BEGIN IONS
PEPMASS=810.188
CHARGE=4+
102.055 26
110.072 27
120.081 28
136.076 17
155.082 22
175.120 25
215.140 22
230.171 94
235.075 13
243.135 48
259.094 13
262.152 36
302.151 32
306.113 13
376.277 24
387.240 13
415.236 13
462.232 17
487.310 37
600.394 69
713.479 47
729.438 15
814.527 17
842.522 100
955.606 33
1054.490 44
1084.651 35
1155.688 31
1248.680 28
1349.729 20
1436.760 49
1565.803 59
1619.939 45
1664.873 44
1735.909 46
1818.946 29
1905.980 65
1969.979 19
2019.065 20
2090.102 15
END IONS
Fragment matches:
* 175.120 = y1+ +R
* 262.152 = y2+ +S
* 462.232 = y4+ +AE
* 1248.680 = y10+
* 1349.729 = y11+ +T
* 1436.760 = y12+ +S
* 1565.803 = y13+ +E
* 1664.873 = y14+ +V
* 1735.909 = y15+ +A
* 1969.979 = y17+ +SM[Oxidation]
* 487.310 = b2+ +K[TMT6plex]E
* 600.394 = b3+ +L
* 713.479 = b4+ +L
* 842.522 = b5+ +E
* 955.606 = b6+ +L
* 1084.651 = b7+ +E
* 1155.688 = b8+ +A
* 1818.946 = y16-CH4SO+
* 1905.980 = y17-CH4SO+
* 2019.065 = y18-CH4SO+
* 2090.102 = y19-CH4SO+
* 814.527 = a5+
* 215.140 = int(EL-CO)
* 235.075 = int(SM[Oxidation])
* 243.135 = int(EL)
* 306.113 = int(SM[Oxidation]A)
* 102.055 = imm(E)
* 230.171 = intact tag
Candidate: K[TMT6plex]ELLELEALSM[Oxidation]AVESTGTAK[TMT6plex]AEAESR, highly likely
Molecular formula: C132[13C]8H239N33[15N]2O49S | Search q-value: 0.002 | Order not fixed by the main ion series: K1-E2, S10-M11, G17-E22, A23-E24

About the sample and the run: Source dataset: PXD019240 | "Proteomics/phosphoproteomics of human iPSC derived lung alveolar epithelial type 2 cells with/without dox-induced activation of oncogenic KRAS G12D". The sample was taken from Homo sapiens. Sample details: strain: iPSC line with NKX2-1 GFP and SFTPC tdTomato reporters; material: iPSC-derived alveolar epithelial type 2 cells; genotype: doxycycline-inducible KRAS G12D in AAVS1; extract: whole proteome; tmt mix: doxycycline vs vehicle. Proteolysis: trypsin. The measurements were made on Q Exactive HF-X. Where isotope peaks gave a fragment's charge, it was converted to its singly charged m/z.